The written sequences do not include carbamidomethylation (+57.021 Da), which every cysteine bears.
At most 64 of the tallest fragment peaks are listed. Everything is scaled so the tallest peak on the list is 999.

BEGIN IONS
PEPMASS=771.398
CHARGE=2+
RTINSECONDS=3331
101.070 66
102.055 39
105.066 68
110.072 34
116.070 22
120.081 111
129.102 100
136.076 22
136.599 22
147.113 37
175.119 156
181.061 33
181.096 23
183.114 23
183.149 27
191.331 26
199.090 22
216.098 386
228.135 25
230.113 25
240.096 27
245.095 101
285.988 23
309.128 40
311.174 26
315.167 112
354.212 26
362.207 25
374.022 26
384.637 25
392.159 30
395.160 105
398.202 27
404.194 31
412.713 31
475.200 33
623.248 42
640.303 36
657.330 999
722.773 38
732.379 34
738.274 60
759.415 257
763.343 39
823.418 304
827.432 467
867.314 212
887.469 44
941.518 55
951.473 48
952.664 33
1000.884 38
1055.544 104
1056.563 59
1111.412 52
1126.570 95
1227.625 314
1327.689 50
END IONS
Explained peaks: Imm-Q at 101.070; Imm-E at 102.055; y1 at 175.119; b2 at 216.098; int QV at 228.135; b3 at 315.167; b4-H2O at 398.202; y5-NH3 at 640.303; y5 at 657.330; y7 at 827.432; y9 at 1055.544; y10 at 1126.570; y11 at 1227.625
Likeliest peptide: SQVTADLGIPEQQR
Confidence in the match: 99%
Other candidates: none in contention
Cleavages seen: 7 of 13
Source protein: Titin (sls, Q9I7U4)
Position in protein: 847-860
Protein's organism: Drosophila melanogaster
Residues the ladder does not order: S1-Q2, D6-L7, G8-I9, P10-Q13
Probable second peptide in the scan: NGHNEADEPM(ox)FTQPLM(ox)YQR [z=3] - b3 at 309.128; b6 at 623.248; b7 at 738.274; y7 at 951.473; b10 at 1111.412

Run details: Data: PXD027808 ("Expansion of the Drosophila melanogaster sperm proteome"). organism=Drosophila melanogaster. The digestion used trypsin. For these measurements the instrument was Q Exactive.